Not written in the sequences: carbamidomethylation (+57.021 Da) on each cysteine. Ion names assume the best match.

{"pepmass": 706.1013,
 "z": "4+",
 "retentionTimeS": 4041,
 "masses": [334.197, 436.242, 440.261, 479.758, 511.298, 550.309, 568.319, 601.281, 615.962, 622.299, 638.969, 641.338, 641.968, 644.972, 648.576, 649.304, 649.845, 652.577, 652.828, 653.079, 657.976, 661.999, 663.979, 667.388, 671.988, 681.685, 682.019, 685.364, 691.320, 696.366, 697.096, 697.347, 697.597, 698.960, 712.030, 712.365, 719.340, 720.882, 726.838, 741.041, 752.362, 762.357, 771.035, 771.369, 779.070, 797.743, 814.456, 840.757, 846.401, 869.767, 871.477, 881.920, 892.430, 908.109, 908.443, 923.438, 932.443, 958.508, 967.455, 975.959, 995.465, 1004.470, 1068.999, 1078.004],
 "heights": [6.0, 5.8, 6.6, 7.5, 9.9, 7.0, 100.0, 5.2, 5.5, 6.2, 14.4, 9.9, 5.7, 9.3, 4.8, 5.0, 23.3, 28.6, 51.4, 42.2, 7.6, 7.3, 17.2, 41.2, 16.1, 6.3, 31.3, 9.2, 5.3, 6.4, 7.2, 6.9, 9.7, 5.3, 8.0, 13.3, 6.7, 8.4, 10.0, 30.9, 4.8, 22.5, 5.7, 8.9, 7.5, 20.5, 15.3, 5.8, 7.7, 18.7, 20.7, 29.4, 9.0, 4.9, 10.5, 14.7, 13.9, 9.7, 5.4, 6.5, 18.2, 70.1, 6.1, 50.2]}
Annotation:
- 334.197: y7 2+
- 436.242: y9 2+
- 440.261: y4
- 479.758: y10 2+
- 511.298: y5
- 568.319: y6
- 601.281: b6
- 641.338: y20 3+
- 649.845: y14 2+
- 652.577: y27 4+
- 652.828: y27 4+ M+1
- 653.079: y27 4+ M+2
- 667.388: y7
- 685.364: y15 2+
- 691.320: b13 2+
- 712.030: y22 3+
- 712.365: y16-NH3 2+
- 720.882: y16 2+
- 726.838: b14 2+
- 741.041: y23 3+
- 762.357: b15 2+
- 771.035: b24 3+
- 771.369: b24 3+ M+1
- 797.743: y25 3+
- 814.456: y8
- 840.757: y26 3+
- 846.401: b17 2+
- 869.767: y27 3+
- 871.477: y9
- 881.920: b18 2+
- 892.430: b28 3+
- 908.109: y28 3+
- 908.443: y28 3+ M+1
- 923.438: b19-H2O 2+
- 932.443: b19 2+
- 958.508: y10
- 967.455: b20-NH3 2+
- 975.959: b20 2+
- 995.465: b21-H2O 2+
- 1004.470: b21 2+
- 1068.999: b22-H2O 2+
- 1078.004: b22 2+
Call: VDSEGISPN[Deamidated]RTSHAAPAATSGFVGAVGHK
Confidence: 85%
Runners-up: anything else, 15%
Elemental formula: C120H189N37O42
Theoretical neutral mass: 2820.3791 Da
Precursor error: -1.1 ppm
Share of listed intensity explained: 80%
Bonds covered: 20 of 28
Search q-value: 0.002
From protein: Peroxisomal multifunctional enzyme type 2 (Hsd17b4, P51660)
Protein positions: 302-330
Protein's organism: Mus musculus
Order not fixed by the main ion series: G5-I6, P8-N9, R10-H13, P16-A17, V26-H28

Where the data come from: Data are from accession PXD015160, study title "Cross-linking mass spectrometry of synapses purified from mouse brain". The sample was prepared from Mus musculus. Recorded for this sample: material: hippocampal synaptosomes; treatment: DSSO cross-linking. The peptides result from digestion with trypsin. Note that the data were acquired on LTQ Orbitrap with CID fragmentation.